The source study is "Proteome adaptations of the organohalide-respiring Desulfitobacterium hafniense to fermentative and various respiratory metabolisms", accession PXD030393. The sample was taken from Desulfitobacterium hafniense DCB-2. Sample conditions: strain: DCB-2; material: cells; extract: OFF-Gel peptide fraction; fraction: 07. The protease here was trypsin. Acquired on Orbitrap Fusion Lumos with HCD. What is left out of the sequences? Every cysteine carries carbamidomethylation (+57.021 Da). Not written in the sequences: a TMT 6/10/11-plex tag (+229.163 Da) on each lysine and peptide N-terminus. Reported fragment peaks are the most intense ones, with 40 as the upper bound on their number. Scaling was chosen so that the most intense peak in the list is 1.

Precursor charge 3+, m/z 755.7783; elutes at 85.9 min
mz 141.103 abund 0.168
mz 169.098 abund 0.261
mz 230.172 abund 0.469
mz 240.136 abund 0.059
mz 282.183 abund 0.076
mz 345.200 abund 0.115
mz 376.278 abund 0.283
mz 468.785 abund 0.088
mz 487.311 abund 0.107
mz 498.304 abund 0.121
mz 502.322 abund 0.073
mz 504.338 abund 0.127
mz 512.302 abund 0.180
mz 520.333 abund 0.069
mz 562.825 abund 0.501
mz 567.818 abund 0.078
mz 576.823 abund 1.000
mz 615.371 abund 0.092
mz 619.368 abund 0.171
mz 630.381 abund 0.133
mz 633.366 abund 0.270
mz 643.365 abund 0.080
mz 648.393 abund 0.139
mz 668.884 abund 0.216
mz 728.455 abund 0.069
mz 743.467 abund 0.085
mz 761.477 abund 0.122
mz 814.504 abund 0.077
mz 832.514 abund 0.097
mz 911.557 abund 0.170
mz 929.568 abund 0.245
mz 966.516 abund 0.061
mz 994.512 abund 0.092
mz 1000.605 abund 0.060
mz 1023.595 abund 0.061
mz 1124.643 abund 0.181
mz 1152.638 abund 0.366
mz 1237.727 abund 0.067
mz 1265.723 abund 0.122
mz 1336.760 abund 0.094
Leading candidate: unidentified
Precursor neutral mass: 2264.313 Da